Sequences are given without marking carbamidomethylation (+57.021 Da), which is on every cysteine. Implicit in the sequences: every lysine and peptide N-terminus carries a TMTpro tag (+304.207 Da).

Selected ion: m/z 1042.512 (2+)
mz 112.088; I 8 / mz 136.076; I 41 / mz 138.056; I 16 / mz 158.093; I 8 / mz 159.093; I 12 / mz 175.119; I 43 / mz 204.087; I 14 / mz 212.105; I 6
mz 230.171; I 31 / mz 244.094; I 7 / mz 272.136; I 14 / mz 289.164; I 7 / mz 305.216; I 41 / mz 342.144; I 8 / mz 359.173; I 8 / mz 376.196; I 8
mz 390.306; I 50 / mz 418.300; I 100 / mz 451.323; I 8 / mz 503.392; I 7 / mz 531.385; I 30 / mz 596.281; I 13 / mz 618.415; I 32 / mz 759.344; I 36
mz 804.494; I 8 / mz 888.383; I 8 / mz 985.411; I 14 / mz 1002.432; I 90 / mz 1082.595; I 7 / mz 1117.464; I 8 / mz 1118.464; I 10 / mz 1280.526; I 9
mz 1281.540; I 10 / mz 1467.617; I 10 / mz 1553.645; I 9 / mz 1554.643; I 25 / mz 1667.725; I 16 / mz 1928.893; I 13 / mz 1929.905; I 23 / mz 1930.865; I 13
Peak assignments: Imm-R-NH3 = 112.088; Imm-Y = 136.076; y1-NH3 = 158.093; Imm-W = 159.093; y1 = 175.119; int NE = 244.094; y2-NH3 = 272.136; y2 = 289.164; intact tag = 305.216; y3-NH3 = 359.173; y3 = 376.196; a1 = 390.306; b1 = 418.300; a2 = 503.392; b2 = 531.385; y5 = 596.281; b3 = 618.415; y6 = 759.344; b4 = 804.494; y7 = 888.383; y8-NH3 = 985.411; y8 = 1002.432; b6 = 1082.595; y9 = 1117.464; y9 13C = 1118.464; y10 = 1280.526; y10 13C = 1281.540; y12 = 1553.645
Suggested sequence: LISWYDNEYGYSNR (99%)
PTMs: only the fixed ones
Monoisotopic mass: 2082.9972 Da
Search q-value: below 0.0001
Neutral mass: 2083.009 Da
Order not shown by the fragments: G10-Y11

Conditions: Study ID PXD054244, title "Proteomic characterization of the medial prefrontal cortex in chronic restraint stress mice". The sample was prepared from Mus musculus. Recorded for this sample: material: medial prefrontal cortex. The protease here was trypsin. Acquisition was done on Orbitrap Fusion Lumos.